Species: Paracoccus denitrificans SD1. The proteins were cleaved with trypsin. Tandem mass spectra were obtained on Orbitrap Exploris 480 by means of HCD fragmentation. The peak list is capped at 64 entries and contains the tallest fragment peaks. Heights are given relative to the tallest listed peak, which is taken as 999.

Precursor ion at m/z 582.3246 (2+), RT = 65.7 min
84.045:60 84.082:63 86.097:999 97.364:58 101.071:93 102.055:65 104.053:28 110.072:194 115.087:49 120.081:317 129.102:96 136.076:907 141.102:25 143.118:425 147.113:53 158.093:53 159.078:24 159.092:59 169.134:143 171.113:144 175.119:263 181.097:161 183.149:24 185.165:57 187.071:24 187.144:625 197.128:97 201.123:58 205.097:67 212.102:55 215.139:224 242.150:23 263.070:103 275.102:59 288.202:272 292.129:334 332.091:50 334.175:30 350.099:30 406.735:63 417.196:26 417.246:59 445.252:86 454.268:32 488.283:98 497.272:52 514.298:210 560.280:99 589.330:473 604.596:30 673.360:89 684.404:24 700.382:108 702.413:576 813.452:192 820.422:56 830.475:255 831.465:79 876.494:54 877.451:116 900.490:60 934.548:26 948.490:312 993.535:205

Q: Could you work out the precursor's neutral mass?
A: By the relation M = (m/z − 1.00728) × 2, M is 1162.635 Da.

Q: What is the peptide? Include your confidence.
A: GIYQLTAELR
P(correct): 0.99
Other possibilities: n/a

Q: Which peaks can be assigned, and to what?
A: imm E-H2O 84.045; imm L/I 86.097; imm Q 101.071; imm E 102.055; imm Y 136.076; a2 143.118; y1-NH3 158.093; b2 171.113; y1 175.119; int(LT-CO) 187.144; int(LT-H2O) 197.128; int(LT) 215.139; int(QL) 242.150; y2 288.202; int(YQ) 292.129; b3 334.175; y7-H2O++ 406.735; y3 417.246; y4 488.283; y8++ 497.272; y5 589.330; y6-H2O 684.404; y6 702.413; y7-NH3 813.452; y7 830.475; y8 993.535

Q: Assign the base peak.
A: m/z 86.097 corresponds to imm L/I, i.e. the immonium ion of leucine or isoleucine.

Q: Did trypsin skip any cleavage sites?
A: None.